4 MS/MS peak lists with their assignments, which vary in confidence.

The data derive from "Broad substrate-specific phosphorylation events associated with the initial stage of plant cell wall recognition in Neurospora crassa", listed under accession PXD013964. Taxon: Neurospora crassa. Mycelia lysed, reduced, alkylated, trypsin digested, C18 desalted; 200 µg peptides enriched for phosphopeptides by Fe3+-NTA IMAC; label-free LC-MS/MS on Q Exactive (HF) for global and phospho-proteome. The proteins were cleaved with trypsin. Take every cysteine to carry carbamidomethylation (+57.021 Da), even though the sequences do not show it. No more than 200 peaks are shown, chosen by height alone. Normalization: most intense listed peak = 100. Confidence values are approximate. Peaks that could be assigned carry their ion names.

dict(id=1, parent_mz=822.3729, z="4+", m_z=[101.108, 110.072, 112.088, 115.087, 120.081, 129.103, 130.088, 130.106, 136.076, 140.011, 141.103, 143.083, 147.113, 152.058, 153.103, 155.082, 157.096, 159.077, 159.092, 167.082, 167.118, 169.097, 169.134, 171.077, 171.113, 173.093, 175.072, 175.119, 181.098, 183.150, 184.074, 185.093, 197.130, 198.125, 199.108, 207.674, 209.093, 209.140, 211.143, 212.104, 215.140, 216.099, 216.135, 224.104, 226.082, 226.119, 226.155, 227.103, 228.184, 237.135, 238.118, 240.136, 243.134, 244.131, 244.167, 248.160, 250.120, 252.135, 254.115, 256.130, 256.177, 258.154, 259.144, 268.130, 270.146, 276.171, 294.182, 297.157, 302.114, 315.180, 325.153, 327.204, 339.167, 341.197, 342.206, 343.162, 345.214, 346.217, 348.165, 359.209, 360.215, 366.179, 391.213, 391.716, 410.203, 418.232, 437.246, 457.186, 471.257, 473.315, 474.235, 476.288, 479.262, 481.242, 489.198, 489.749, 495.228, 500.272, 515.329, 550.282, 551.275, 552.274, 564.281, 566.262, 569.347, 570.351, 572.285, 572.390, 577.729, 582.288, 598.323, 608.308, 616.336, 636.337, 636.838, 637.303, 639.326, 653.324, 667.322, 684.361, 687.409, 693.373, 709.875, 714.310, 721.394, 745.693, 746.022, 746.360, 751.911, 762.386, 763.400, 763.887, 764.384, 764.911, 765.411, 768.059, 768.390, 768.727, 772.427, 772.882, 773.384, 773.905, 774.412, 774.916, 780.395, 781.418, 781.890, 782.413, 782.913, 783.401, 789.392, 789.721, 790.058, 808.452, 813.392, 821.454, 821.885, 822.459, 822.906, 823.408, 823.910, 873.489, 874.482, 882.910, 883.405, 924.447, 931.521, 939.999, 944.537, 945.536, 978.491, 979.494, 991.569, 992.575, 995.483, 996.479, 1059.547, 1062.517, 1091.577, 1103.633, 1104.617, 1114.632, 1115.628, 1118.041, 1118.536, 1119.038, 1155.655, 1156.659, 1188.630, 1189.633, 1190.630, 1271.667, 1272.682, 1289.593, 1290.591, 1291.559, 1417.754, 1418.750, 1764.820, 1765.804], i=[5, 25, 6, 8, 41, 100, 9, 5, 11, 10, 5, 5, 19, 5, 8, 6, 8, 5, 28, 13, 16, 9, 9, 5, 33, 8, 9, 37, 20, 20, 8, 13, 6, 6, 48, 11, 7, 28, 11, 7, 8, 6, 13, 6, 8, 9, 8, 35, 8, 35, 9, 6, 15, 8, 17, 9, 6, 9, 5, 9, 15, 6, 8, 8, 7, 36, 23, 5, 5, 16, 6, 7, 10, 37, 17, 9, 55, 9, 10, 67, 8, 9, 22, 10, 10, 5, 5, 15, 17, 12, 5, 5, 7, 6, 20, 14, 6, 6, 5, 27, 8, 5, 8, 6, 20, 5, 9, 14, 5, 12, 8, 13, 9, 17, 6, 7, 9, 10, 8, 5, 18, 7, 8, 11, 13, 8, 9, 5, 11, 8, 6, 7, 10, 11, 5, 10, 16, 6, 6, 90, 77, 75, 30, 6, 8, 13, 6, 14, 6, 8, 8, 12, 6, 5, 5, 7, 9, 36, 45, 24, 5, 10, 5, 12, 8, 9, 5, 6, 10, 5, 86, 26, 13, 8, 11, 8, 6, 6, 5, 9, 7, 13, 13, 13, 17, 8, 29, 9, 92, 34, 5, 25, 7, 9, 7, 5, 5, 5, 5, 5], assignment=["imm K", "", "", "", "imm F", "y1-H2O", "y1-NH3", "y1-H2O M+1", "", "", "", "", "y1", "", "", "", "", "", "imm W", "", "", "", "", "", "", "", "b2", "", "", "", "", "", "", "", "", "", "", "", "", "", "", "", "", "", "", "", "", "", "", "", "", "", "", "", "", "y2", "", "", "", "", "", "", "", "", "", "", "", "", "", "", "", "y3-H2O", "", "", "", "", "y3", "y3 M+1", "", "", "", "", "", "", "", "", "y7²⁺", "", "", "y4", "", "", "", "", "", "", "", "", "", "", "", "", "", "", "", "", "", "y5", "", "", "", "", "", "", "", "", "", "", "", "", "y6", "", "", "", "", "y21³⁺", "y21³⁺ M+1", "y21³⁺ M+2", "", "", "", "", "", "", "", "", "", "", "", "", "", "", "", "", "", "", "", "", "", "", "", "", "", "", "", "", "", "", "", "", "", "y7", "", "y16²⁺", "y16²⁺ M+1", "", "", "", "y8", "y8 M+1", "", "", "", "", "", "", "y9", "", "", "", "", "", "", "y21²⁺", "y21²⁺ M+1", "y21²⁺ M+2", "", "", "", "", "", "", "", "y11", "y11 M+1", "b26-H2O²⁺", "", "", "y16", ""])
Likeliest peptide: SSS(+79.97)PTAAATPTPSASKPSSGFDDDAWDVKPTK
Certainty: uncertain
Not ruled out: SSSPTAAAT(+79.97)PTPSASKPSSGFDDDAWDVKPTK (outside chance); SSSPT(+79.97)AAATPTPSASKPSSGFDDDAWDVKPTK (outside chance); SSSPTAAATPT(+79.97)PSASKPSSGFDDDAWDVKPTK (outside chance)
The fragments leave the site open.
Source protein: Actin cytoskeleton-regulatory complex protein SLA1 (NCU02978, V5IRG8) | Neutral mass: 3285.462 Da

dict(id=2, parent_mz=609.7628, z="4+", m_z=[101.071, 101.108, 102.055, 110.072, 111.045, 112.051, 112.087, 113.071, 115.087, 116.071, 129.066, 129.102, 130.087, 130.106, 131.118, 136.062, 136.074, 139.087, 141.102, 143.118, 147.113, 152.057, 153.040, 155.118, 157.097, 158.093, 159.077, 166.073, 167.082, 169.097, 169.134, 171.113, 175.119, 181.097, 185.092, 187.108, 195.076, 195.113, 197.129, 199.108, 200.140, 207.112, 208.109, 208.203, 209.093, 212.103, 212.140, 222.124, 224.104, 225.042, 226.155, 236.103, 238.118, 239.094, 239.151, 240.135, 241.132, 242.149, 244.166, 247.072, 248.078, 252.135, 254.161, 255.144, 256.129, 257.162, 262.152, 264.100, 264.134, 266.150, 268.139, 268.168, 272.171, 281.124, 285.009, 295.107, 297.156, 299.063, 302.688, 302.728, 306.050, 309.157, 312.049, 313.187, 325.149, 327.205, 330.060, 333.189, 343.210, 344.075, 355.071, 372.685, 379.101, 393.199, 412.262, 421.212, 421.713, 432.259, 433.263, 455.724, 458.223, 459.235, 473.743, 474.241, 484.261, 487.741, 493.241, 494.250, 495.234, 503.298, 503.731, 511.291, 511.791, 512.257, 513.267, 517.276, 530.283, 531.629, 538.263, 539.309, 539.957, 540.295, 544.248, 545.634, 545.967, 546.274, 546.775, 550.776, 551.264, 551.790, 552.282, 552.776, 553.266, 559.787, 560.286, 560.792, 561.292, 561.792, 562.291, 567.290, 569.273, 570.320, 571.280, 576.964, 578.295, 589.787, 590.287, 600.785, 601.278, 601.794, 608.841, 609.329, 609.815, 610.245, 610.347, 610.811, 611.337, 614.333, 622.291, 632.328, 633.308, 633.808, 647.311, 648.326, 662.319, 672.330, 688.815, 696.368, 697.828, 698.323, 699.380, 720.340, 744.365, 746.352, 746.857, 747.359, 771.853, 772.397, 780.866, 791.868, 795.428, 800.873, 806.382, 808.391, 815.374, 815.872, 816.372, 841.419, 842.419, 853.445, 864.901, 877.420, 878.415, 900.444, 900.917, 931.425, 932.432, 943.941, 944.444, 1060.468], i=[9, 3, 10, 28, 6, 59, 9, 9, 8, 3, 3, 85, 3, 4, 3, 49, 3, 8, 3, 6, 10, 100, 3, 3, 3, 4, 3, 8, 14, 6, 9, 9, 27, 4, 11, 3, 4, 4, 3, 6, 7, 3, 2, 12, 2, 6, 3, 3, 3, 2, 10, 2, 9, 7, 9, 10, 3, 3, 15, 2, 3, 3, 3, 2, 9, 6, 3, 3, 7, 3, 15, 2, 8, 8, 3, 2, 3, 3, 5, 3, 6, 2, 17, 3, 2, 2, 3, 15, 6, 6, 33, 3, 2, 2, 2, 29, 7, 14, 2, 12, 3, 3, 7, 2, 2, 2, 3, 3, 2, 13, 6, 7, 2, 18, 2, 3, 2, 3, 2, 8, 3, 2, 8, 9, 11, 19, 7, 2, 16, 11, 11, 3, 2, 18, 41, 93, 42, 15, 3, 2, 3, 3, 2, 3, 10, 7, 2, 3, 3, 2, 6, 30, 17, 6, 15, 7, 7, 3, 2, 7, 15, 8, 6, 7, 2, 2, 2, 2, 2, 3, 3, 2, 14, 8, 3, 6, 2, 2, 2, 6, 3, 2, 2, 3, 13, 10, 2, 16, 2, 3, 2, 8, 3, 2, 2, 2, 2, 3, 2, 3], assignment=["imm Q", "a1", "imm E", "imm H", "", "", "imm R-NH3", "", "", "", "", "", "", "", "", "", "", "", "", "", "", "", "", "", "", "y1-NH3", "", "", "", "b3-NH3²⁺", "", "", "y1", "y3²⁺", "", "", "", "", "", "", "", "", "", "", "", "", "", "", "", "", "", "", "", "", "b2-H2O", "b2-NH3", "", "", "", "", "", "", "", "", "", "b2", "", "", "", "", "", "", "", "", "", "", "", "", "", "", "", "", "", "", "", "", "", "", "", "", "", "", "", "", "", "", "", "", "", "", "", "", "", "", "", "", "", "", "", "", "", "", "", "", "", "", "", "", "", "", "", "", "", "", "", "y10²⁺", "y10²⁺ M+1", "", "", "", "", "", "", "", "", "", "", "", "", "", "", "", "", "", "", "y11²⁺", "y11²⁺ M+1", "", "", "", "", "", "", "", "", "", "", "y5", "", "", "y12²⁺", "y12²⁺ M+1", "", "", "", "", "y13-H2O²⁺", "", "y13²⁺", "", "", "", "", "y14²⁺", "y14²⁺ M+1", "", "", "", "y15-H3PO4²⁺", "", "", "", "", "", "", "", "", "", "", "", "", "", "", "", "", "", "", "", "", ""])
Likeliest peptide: KQPSAVS(+79.97)S(+79.97)PESSPHGGERPGER
Certainty: uncertain
Not ruled out: KQPS(+79.97)AVSS(+79.97)PESSPHGGERPGER (outside chance); KQPS(+79.97)AVS(+79.97)SPESSPHGGERPGER (outside chance)
The fragments leave the site open.
Source protein: Uncharacterized protein (NCU05265, Q7S8C0) | Neutral mass: 2435.022 Da

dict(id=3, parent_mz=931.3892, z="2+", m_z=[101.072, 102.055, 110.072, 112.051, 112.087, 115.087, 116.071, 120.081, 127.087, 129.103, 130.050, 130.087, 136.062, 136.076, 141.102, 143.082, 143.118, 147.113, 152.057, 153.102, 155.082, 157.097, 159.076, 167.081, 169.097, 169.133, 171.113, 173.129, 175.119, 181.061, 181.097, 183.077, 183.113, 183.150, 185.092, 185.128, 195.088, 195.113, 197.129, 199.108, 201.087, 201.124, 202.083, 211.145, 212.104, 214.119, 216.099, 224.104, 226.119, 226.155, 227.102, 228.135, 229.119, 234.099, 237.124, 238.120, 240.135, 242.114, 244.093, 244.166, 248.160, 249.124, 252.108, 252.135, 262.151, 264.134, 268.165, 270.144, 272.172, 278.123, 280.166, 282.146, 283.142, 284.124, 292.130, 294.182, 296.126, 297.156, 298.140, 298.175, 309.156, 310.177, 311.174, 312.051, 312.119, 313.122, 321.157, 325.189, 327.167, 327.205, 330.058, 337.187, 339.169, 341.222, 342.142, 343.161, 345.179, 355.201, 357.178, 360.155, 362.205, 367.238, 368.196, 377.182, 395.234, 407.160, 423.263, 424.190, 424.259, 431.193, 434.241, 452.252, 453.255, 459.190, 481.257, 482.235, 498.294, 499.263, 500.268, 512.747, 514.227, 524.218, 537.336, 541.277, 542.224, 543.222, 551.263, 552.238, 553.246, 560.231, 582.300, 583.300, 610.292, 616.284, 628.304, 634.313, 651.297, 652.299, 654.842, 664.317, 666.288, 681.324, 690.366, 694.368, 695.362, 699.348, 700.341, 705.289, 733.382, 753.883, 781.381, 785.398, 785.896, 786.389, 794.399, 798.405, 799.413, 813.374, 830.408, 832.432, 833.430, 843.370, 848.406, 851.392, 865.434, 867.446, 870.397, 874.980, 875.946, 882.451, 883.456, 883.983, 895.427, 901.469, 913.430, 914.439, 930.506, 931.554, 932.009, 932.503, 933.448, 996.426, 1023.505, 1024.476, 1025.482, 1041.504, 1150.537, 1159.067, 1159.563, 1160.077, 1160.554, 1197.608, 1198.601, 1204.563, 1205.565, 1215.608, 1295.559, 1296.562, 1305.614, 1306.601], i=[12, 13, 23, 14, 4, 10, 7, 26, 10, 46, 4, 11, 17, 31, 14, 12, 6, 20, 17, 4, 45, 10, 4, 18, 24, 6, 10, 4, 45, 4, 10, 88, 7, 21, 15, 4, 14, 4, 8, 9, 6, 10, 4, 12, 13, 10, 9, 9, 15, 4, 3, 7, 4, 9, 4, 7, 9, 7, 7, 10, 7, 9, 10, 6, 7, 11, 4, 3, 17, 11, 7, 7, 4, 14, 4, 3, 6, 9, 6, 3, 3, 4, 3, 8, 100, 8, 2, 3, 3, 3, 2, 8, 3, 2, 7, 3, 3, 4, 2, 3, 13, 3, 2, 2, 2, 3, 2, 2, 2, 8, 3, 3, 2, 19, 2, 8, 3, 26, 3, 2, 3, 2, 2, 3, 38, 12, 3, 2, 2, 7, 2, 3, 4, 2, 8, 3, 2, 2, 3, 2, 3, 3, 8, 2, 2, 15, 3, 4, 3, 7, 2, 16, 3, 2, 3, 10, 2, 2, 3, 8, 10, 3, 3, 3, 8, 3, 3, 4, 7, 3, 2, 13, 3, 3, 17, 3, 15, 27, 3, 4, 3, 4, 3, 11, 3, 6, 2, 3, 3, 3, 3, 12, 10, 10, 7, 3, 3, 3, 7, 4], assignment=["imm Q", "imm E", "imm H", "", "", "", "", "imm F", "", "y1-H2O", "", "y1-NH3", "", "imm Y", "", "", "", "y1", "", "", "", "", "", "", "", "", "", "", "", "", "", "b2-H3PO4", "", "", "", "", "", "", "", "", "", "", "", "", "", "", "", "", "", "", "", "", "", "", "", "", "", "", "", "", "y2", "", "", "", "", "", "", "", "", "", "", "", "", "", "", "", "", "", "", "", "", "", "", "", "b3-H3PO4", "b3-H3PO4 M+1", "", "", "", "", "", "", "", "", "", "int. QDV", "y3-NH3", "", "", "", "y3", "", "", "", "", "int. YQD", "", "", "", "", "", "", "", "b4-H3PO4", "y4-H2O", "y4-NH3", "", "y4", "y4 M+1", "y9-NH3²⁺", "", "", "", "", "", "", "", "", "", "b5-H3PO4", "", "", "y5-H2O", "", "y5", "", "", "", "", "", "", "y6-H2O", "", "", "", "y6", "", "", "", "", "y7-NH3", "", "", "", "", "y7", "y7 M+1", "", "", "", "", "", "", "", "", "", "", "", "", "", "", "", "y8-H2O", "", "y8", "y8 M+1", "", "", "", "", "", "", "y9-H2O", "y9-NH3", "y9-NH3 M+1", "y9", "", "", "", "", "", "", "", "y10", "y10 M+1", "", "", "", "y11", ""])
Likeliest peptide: (+42.01)-S(+79.97)AEFTYQDVAEHNTK
Certainty: secure
Not ruled out: n/a
Source protein: Probable cytochrome b5 (B23L21.190, Q9P5L0) | Neutral mass: 1860.764 Da

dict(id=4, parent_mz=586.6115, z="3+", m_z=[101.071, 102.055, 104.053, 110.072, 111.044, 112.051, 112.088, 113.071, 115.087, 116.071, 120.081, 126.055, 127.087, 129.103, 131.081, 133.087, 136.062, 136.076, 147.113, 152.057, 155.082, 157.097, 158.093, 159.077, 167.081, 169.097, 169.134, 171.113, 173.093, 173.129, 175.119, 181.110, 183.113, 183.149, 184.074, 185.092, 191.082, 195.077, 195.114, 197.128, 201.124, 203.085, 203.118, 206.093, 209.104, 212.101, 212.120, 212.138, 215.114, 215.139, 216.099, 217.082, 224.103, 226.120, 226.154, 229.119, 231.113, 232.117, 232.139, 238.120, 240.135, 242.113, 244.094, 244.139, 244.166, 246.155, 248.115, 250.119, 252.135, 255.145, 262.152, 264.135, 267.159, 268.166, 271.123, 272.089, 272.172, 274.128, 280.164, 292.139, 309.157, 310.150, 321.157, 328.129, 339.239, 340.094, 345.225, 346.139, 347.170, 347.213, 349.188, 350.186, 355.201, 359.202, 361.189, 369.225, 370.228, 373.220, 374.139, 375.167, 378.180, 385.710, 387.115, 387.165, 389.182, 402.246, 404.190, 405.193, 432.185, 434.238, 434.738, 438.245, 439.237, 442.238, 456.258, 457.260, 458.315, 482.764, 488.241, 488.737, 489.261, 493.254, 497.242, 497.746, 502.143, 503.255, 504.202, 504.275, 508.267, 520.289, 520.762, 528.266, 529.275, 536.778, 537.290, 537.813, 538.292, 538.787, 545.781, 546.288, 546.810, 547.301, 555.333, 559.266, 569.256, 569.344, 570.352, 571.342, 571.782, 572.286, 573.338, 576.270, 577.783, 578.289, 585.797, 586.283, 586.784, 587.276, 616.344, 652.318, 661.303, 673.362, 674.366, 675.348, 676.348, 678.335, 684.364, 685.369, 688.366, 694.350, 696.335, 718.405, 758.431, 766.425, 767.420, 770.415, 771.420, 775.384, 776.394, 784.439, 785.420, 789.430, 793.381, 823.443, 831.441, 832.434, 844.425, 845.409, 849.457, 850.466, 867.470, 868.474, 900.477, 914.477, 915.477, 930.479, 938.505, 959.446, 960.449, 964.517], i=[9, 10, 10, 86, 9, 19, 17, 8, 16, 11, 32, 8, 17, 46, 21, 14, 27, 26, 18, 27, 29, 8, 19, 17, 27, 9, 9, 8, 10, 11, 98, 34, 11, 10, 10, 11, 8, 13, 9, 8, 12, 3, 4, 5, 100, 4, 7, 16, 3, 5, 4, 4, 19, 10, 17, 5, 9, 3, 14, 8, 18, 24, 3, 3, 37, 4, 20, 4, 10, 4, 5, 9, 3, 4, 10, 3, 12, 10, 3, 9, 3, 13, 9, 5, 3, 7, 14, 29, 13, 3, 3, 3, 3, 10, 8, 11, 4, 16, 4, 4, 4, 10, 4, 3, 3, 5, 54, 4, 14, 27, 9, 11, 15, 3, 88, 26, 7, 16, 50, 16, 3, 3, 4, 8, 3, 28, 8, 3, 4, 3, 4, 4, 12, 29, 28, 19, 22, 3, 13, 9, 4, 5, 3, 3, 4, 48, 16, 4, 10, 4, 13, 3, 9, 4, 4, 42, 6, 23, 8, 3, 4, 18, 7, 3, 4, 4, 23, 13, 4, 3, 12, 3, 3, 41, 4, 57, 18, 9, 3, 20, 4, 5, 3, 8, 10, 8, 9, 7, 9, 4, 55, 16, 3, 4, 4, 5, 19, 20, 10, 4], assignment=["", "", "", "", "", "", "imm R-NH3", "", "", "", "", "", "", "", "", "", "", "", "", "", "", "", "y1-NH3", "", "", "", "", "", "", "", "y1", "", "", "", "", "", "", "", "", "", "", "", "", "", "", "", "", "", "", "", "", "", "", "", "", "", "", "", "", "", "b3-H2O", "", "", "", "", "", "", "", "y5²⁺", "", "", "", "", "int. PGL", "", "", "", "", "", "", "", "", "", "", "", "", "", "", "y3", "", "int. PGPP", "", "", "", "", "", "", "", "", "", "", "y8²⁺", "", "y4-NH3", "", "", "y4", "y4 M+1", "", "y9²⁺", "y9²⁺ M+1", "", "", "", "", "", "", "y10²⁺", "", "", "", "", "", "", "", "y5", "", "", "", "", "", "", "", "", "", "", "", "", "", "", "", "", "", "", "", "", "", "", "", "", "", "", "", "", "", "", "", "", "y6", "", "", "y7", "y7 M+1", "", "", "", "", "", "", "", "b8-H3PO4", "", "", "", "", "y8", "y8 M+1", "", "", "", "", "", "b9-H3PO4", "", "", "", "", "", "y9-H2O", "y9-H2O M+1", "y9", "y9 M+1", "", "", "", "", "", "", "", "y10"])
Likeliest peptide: GSLTNS(+79.97)PGPPPGLVGGDR
Certainty: probable
Not ruled out: GS(+79.97)LTNSPGPPPGLVGGDR (outside chance); GSLT(+79.97)NSPGPPPGLVGGDR (outside chance)
The fragments leave the site open.
Source protein: High mobility group protein (NCU02819, V5IQP5) | Neutral mass: 1756.813 Da